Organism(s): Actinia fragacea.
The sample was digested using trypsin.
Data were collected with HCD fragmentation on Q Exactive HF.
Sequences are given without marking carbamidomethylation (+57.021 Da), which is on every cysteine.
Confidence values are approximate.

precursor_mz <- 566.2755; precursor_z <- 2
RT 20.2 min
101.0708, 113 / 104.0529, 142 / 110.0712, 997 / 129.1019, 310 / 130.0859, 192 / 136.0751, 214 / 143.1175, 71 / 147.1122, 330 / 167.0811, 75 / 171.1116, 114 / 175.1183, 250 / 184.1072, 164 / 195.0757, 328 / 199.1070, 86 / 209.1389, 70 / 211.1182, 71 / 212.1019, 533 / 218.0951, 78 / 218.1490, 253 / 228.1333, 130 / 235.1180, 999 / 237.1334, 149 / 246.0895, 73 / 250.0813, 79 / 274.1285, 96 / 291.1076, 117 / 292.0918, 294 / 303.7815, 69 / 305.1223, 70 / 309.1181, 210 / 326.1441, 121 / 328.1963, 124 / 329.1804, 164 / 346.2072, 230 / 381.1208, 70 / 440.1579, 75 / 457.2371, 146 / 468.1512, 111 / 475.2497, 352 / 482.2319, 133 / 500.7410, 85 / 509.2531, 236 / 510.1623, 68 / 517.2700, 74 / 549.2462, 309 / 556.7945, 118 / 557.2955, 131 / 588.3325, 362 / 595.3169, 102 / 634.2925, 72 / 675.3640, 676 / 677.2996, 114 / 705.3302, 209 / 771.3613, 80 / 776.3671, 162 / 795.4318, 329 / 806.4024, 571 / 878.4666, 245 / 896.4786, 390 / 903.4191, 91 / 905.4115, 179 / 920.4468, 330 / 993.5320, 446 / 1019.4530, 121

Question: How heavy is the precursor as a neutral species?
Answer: The value is 1130.536 Da, the product of (m/z − 1.00728) and 2.

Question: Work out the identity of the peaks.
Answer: [(101.07, "Imm-Q"), (104.05, "Imm-M"), (129.10, "y1-H2O"), (130.09, "y1-NH3"), (147.11, "y1"), (184.11, "a2"), (195.08, "b2-NH3"), (212.10, "b2"), (218.10, "int NM-CO"), (218.15, "y2"), (246.09, "int NM"), (309.12, "b3-NH3"), (326.14, "b3"), (328.20, "y3-H2O"), (329.18, "y3-NH3"), (346.21, "y3"), (440.16, "b4-NH3"), (457.24, "y4-H2O"), (475.25, "y4"), (500.74, "y9-NH3++"), (509.25, "y9++"), (588.33, "y5"), (675.36, "y6"), (806.40, "y7"), (903.42, "y8-NH3"), (920.45, "y8")]

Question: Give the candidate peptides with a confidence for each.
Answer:
1. NPNMSLEQAK (prob. 0.99)

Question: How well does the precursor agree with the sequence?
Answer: The mass error is -2.3 ppm, as the calculated m/z is 566.2768.

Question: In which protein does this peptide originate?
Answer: Proteasome subunit beta (LOC116306406, A0A6P8J431, Actinia tenebrosa), residues 200 to 209.